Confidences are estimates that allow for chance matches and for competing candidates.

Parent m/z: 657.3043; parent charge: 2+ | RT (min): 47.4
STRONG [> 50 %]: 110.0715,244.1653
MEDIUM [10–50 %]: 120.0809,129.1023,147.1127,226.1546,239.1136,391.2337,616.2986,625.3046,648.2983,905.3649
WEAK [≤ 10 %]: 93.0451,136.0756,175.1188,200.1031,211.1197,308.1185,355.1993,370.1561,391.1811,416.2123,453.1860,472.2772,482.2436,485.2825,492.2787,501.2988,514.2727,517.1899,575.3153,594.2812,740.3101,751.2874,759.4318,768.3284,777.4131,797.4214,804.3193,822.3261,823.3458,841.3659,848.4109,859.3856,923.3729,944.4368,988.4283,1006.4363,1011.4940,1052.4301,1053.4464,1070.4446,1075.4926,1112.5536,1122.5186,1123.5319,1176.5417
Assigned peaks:
ion	m/z
y1	147.11
y2	244.17
y3	391.23
y4	492.28
y7	797.42
y9	1075.49
y10	1176.54
b2	239.11
b3	370.16
b4	517.19
b6	751.29
b7	822.33
b8	923.37
b9	1070.44
y1-H2O	129.10
y2-H2O	226.15
y9-CH4SO	1011.49
b7-H2O	804.32
b8-H2O	905.36
b8-H2O^2+	453.19
b9-H2O	1052.43
a2	211.12
precursor-CH4SO^2+	625.30
precursor-H2O^2+	648.30
imm. H	110.07
imm. F	120.08
Peptide: HTMM(+15.99)FSATFPK - 95%
Formula: C59H88N14O16S2 | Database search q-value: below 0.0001 | Observed mass: 1312.594 Da

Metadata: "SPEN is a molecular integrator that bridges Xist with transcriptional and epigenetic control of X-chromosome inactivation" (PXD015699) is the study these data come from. Sample organism: Mus musculus. Digestion was done with trypsin. Which instrument and fragmentation? Q Exactive HF-X and HCD.